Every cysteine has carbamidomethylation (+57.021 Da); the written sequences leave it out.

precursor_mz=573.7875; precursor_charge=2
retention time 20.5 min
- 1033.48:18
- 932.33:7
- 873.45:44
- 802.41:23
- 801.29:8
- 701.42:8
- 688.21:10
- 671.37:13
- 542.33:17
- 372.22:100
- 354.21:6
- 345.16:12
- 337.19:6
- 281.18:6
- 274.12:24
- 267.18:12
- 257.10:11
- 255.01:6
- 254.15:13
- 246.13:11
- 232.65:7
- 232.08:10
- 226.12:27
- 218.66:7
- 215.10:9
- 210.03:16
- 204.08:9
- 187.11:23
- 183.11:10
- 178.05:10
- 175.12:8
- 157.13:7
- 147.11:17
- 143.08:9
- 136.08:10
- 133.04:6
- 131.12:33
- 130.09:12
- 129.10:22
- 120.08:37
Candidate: ICAMEGLPQK [0.99]
Mods: only the fixed ones
Chemical formula: C48H83N13O15S2
Precursor mass error: +2.7 ppm
Explained intensity: 58%
Source protein: Afamin (AFM, P43652)
Protein positions: 98-107
Measured neutral mass: 1145.560 Da
Annotated peaks: 129.10 -> y1-H2O+ | 130.09 -> y1-NH3+ | 133.04 -> imm. C(cam) | 147.11 -> y1+ | 204.08 -> internal CA-CO | 226.12 -> internal PQ | 232.08 -> internal CA | 246.13 -> a2+ | 274.12 -> b2+ | 345.16 -> b3+ | 354.21 -> y3-H2O+ | 372.22 -> y3+ | 542.33 -> y5+ | 671.37 -> y6+ | 802.41 -> y7+ | 873.45 -> y8+ | 1033.48 -> y9+

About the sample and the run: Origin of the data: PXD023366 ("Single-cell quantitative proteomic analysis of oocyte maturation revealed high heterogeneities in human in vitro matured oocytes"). Organism(s): Homo sapiens. Recorded for this sample: material: oocyte (single cell); time: metaphase II; treatment: in vitro maturation. Proteins were cut into peptides with trypsin. Acquisition details: instrument Q Exactive HF, fragmentation HCD.